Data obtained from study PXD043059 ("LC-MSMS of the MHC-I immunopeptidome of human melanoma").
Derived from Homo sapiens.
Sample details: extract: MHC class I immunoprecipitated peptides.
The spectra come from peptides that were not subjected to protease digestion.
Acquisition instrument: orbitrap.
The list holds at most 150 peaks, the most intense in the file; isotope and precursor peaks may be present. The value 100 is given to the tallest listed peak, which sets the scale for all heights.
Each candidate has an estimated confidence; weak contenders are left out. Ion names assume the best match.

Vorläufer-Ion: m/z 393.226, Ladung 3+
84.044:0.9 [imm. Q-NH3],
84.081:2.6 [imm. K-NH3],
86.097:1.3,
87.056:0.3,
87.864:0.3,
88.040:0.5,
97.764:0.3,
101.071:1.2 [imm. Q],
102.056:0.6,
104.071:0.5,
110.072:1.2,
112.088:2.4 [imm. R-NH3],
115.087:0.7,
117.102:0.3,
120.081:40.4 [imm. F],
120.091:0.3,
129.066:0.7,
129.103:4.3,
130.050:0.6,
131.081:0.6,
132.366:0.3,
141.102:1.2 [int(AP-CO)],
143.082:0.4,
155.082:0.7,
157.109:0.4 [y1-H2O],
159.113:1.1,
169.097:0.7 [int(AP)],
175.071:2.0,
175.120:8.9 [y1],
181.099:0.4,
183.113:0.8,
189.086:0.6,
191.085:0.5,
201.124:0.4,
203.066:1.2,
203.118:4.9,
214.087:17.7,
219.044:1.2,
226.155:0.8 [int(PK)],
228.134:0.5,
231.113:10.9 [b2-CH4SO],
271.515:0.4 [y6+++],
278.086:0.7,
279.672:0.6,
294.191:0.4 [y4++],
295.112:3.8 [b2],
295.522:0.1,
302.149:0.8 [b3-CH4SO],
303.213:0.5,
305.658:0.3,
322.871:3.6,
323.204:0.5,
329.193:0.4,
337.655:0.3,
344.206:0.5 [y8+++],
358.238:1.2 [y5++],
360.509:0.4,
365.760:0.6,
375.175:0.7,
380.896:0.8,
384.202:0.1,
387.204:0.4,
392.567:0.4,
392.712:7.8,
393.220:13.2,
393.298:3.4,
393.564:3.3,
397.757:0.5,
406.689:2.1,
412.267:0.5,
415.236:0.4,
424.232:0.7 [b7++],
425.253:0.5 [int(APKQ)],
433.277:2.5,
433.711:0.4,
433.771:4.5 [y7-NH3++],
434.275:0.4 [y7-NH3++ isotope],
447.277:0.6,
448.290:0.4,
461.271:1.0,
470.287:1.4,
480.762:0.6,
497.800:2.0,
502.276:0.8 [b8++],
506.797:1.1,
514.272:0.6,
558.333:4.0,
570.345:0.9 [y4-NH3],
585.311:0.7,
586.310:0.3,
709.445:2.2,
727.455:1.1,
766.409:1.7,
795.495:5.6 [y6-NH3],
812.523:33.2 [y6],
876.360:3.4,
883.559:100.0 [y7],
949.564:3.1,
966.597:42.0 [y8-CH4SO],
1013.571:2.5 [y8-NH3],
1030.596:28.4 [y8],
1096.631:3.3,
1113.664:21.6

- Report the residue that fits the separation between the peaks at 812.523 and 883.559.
  They sit 71.036 apart, and that matches alanine (A) (residue mass 71.037).

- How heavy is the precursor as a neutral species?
  1176.656 Da = 3 × (m/z − 1.00728).

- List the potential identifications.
  FM[+15.9949]APKQKRR
Assignment confidence: very high